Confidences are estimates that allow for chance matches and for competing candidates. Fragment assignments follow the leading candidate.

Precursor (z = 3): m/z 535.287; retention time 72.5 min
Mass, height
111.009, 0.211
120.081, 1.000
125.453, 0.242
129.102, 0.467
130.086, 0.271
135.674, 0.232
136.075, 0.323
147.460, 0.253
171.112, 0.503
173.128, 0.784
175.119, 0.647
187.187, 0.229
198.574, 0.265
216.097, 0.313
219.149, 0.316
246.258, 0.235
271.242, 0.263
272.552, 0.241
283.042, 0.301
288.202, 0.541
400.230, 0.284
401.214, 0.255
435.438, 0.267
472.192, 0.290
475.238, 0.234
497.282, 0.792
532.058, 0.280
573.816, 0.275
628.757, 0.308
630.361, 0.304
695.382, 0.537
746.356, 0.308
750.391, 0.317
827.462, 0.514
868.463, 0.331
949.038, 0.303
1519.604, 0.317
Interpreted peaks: 136.075 = immonium Y, 175.119 = y1, 216.097 = b2, 288.202 = y2, 573.816 = y9^2+, 630.361 = y10^2+, 827.462 = y7
Proposed peptide: NTELYRPALEELR
Assignment confidence: very high, 99%
Also possible: none found
PTMs: none | Chemical formula: C70H114N20O23 | Cleavages seen: 6 of 12 | Source protein: 26S proteasome non-ATPase regulatory subunit 2 (PSMD2, A0A671XJV0) | Organism: Sparus aurata

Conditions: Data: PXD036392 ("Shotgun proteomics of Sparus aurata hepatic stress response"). In terms of species, the sample is from Sparus aurata. Sample conditions: material: liver; trial: overcrowding; time: 54 days. Proteolysis: trypsin. The experiment used Q Exactive as its mass spectrometer.